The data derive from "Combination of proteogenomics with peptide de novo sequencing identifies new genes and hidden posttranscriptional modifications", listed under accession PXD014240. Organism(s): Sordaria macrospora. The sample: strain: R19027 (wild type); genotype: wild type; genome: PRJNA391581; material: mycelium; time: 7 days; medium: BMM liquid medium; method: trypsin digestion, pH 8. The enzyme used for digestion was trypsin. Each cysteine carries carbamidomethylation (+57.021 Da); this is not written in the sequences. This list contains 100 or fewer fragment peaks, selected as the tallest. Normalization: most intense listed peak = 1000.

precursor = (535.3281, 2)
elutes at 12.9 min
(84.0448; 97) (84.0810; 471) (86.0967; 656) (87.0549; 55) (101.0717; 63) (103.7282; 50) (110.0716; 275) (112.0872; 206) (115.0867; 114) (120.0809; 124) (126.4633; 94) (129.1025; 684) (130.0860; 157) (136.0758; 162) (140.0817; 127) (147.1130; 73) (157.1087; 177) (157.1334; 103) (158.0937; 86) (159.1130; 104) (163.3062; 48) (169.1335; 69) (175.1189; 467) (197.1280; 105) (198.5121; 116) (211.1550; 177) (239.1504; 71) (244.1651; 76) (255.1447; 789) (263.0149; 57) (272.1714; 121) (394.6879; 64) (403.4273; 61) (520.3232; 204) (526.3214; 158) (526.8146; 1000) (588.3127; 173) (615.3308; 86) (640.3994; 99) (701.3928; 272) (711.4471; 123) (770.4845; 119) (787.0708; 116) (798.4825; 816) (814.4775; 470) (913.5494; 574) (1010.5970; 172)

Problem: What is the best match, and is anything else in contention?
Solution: RVILASASPR (prob. 99%)

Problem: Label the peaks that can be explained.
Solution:
- 526.8146: precursor-NH3++
- 798.4825: b8+
- 255.1447: y2-NH3+
- 86.0967: immonium L/I
- 913.5494: y9+
- 814.4775: y8+
- 175.1189: y1+
- 701.3928: y7+
- 112.0872: immonium R-NH3
- 157.1087: y1-H2O+
- 588.3127: y6+
- 526.3214: precursor-H2O++
- 711.4471: b7+
- 272.1714: y2+
- 770.4845: a8+
- 158.0937: y1-NH3+
- 239.1504: b2-NH3+

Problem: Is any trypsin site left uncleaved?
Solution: 1, located after R1.

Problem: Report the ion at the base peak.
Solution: The peak at m/z 526.8146 is precursor-NH3++: the whole peptide after loss of ammonia.

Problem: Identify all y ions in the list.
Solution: y1, y2, y6, y7, y8 and y9.

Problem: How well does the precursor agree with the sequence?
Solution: A theoretical m/z of 535.3275 puts the error at +1.2 ppm.